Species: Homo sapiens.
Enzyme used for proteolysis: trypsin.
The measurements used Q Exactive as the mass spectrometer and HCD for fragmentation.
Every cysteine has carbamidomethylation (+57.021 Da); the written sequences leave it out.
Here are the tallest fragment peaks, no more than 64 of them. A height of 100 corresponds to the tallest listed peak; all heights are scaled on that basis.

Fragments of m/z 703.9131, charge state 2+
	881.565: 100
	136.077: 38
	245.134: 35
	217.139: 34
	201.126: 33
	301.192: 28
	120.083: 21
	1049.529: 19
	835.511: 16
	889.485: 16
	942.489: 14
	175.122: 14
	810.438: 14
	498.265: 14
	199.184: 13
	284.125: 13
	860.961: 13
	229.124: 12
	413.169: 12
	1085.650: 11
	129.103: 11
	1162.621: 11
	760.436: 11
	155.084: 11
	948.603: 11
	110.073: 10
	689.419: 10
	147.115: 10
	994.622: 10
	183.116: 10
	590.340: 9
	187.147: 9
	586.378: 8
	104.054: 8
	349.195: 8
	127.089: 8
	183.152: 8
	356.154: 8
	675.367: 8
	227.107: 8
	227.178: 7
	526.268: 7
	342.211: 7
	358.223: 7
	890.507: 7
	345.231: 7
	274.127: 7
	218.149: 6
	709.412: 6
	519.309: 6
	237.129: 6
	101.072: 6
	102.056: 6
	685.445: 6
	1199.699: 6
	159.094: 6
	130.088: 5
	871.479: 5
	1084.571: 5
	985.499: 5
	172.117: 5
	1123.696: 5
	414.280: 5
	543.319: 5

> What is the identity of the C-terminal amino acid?
The residue is arginine (R).

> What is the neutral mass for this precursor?
The value is 1405.812 Da, the product of (m/z − 1.00728) and 2.

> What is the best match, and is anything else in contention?
1) GPEELPVVGQLLR: high, 99%

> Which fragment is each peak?
y1 at 175.122, y5 at 586.378, y6 at 685.445, y8 at 881.565, y10 at 1123.696, b2 at 155.084, b3 at 284.125, b4 at 413.169, a2 at 127.089, imm. Q at 101.072, imm. E at 102.056

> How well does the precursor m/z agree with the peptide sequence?
Since the calculated m/z is 703.9037, the error works out to +13.3 ppm.

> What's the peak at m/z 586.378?
The ion y5 gives the peak at m/z 586.378; it corresponds to the last 5 residues (GQLLR), charge 1+.